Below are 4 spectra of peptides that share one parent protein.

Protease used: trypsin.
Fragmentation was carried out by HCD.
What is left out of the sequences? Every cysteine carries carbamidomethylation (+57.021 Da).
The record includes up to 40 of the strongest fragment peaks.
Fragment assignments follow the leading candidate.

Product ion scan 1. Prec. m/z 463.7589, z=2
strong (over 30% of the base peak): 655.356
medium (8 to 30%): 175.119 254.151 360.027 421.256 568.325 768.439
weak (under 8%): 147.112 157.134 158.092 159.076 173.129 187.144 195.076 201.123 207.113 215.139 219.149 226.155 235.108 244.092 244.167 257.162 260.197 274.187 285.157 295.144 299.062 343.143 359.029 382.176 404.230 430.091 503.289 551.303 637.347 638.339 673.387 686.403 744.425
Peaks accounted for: 655.356: y5, 568.325: y4, 768.439: y6, 175.119: y1, 421.256: y3, 254.151: b3-H2O, 201.123: internal IS, 404.230: y3-NH3, 382.176: internal SFF, 159.076: b2, 257.162: y2-NH3, 235.108: internal SF, 551.303: y4-NH3, 207.113: internal SF-CO, 173.129: internal IS-CO, 187.144: internal TI-CO, 244.167: a3, 158.092: y1-NH3, 295.144: internal FF, 215.139: internal TI, 637.347: y5-H2O, 274.187: y2
Sequence: GTISFFVR
Confidence: very high, 99%
Other contenders: none

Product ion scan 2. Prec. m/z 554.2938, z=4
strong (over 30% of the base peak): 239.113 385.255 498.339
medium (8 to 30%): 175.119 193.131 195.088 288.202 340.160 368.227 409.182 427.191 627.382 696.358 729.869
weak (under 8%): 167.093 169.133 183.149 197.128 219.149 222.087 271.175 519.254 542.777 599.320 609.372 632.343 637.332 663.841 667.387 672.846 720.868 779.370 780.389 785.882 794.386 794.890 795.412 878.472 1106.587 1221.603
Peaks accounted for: 385.255: y3, 239.113: b2, 498.339: y4, 175.119: y1, 627.382: y5, 193.131: y3(2+), 288.202: y2, 368.227: y3-NH3, 340.160: b3, 729.869: b13(2+), 409.182: b4-H2O, 427.191: b4, 672.846: b12(2+), 794.890: b14(2+) iso1, 878.472: b8, 720.868: b13-H2O(2+), 599.320: b11-H2O(2+), 794.386: b14(2+), 542.777: b10-H2O(2+), 609.372: y5-H2O, 785.882: b14-NH3(2+), 663.841: b12-H2O(2+), 271.175: y2-NH3, 637.332: b6
Sequence: THTSPIQIHSLENEELPLR
Confidence: very high, 99%
Other contenders: none

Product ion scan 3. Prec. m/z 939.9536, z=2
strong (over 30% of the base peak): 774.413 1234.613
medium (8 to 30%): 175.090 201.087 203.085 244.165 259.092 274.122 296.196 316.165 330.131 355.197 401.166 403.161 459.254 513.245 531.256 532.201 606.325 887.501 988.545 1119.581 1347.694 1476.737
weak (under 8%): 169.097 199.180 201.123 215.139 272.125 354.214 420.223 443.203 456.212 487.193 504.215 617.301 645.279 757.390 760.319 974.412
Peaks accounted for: 774.413: y7, 1234.613: y11, 988.545: y9, 887.501: y8, 274.122: b3, 203.085: b2, 1347.694: y12, 244.165: y2, 1119.581: y10, 330.131: internal AEE, 531.256: internal PAFSQ, 403.161: b4, 532.201: b5, 201.087: internal AE, 401.166: internal AAEE, 459.254: y4, 259.092: internal EE, 316.165: internal PAF, 1476.737: y13, 175.090: a2, 606.325: y5, 355.197: y3-NH3, 760.319: b7, 272.125: internal AAE, 757.390: y7-NH3, 169.097: internal PA, 215.139: internal TL, 354.214: y3-H2O, 504.215: a5
Sequence: MAAEEIDMTLPAFSQPK
Confidence: very high, 99%
Other contenders: none

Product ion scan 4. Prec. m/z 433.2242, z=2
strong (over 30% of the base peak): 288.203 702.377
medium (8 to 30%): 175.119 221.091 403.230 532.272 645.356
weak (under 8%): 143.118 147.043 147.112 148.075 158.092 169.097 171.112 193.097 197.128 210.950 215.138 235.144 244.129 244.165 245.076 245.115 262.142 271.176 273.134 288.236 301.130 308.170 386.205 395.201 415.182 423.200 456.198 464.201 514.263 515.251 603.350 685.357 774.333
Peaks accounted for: 288.203: y2, 702.377: y6, 532.272: y4, 645.356: y5, 221.091: b2, 175.119: y1, 403.230: y3, 193.097: a2, 143.118: internal GI-CO, 271.176: y2-NH3, 171.112: internal GI, 158.092: y1-NH3, 685.357: y6-NH3, 514.263: y4-H2O, 245.076: internal ED, 415.182: internal GIED, 386.205: y3-NH3
Sequence: YGIEDIR
Confidence: very high, 99%
Other contenders: none

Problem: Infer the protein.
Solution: Phenylalanine--tRNA ligase alpha subunit (pheS, Q6MMJ2, Bdellovibrio bacteriovorus).

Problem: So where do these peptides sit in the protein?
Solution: MAAEEIDMTLPAFSQPK (89-105), THTSPIQIHSLENEELPLR (170-188), GTISFFVR (227-234), YGIEDIR (320-326).

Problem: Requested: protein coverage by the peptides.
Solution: 51 of 341 residues covered (15%).